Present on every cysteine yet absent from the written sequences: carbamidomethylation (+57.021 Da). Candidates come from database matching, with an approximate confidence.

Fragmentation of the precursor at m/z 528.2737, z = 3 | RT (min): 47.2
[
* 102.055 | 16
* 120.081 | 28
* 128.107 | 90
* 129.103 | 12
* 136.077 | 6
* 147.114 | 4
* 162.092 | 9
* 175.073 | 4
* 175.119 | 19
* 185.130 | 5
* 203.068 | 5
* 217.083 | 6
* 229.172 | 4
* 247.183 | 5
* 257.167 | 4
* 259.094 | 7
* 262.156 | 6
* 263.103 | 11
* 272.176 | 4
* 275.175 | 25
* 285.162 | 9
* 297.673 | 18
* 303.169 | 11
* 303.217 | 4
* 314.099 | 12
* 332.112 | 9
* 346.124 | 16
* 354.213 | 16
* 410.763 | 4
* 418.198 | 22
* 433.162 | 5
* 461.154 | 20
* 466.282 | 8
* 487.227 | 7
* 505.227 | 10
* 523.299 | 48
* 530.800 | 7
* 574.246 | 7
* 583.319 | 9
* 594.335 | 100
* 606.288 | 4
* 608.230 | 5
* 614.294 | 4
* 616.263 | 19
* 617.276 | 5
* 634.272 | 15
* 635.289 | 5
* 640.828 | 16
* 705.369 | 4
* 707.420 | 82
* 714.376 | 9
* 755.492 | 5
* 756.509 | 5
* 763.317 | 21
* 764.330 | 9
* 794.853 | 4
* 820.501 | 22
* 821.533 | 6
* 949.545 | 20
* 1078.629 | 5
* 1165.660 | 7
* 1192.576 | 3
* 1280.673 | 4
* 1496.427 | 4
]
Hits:
1. [+42.0106]-IFDSEEILAGYKR [secure, 99%]
Modifications: acetylation on the N-terminus; Elemental formula: C72H111N17O23; Calculated monoisotopic mass: 1581.8039 Da; Precursor error: -2.9 ppm; Cleavages seen: 11 of 12; Protein: Asparagine--tRNA ligase, cytoplasmic (NARS1, O43776); Protein positions: 479-491; Order not shown by the fragments: I1-F2
Peak identities: imm E at 102.055 | imm F at 120.081 | a1 at 128.107 | imm Y at 136.077 | int(DS-CO) at 175.073 | y1 at 175.119 | int(LA) at 185.130 | int(DS) at 203.068 | int(SE) at 217.083 | int(EE) at 259.094 | y4 2+ at 262.156 | int(FD) at 263.103 | a2 at 275.175 | b2-H2O at 285.162 | y5 2+ at 297.673 | b2 at 303.169 | y2 at 303.217 | int(SEE) at 346.124 | y6 2+ at 354.213 | y7 2+ at 410.763 | b3 at 418.198 | int(DSEE) at 461.154 | y3 at 466.282 | b4-H2O at 487.227 | b4 at 505.227 | y4 at 523.299 | y9-H2O 2+ at 530.800 | y10 2+ at 583.319 | y5 at 594.335 | b5-H2O at 616.263 | b5 at 634.272 | y11 2+ at 640.828 | y12-H2O 2+ at 705.369 | y6 at 707.420 | b6 at 763.317 | y7 at 820.501 | y8 at 949.545 | y11 at 1280.673

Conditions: Material from Homo sapiens was analysed. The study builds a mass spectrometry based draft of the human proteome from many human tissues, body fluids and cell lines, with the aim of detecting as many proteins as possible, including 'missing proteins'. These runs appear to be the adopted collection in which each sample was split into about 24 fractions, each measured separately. Enzyme used for proteolysis: trypsin. Acquired with HCD fragmentation.